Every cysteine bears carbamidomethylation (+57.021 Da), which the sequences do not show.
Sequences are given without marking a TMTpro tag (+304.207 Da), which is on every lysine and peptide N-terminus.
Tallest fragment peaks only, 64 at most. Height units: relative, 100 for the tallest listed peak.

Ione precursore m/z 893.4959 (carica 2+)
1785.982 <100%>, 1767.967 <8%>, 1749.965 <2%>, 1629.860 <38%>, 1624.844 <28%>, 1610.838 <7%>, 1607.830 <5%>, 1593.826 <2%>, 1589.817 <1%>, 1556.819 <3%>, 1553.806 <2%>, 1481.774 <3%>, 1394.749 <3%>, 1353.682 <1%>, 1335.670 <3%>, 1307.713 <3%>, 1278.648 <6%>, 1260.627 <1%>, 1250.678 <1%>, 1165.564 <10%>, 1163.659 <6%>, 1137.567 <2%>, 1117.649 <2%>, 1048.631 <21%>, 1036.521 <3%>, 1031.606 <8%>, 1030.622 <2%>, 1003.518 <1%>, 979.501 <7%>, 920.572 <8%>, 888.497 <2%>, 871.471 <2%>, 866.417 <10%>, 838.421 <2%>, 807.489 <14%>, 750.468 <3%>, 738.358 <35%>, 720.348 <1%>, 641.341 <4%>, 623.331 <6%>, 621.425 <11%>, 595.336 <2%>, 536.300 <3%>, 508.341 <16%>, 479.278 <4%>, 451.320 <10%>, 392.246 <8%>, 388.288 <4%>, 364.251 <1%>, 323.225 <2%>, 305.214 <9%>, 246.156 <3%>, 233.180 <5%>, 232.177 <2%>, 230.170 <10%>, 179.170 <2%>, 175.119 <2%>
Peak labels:
305.21  intact tag
364.25  a1
392.25  b1
451.32  y1
479.28  b2
508.34  y2
536.30  b3
595.34  a4
621.43  y3
623.33  b4
720.35  b5-H2O
738.36  b5
750.47  y4
807.49  y5
838.42  a6
866.42  b6
920.57  y6
979.50  b7
1030.62  y7-H2O
1031.61  y7-NH3
1036.52  b8
1048.63  y7
1137.57  a9
1163.66  y8
1165.56  b9
1260.63  b10-H2O
1278.65  b10
1307.71  y10
1335.67  b11
1394.75  y11
1785.98  parent
Peptide matches: {"SSGSDQLGELGK": "very strong"}
Modified residues: only the fixed ones | Error: +0.4 ppm | Source protein: ATPase inhibitor, mitochondrial (ATP5IF1, A0A9F2WHK7) | Location: 26-37 | Species: Python bivittatus | Observed mass: 1784.977 Da | Peptide ends: one end was not made by the enzyme

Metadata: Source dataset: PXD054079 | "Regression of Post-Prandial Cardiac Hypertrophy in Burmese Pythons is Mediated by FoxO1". Species: Python bivittatus. Sample conditions: material: heart ventricle tissue; mixed: pooled feeding timepoints (TMT multiplex). Digestion: trypsin. The peptides were measured on Q Exactive HF-X. Fragment peaks have been charge-reduced to 1+ wherever their charge could be determined.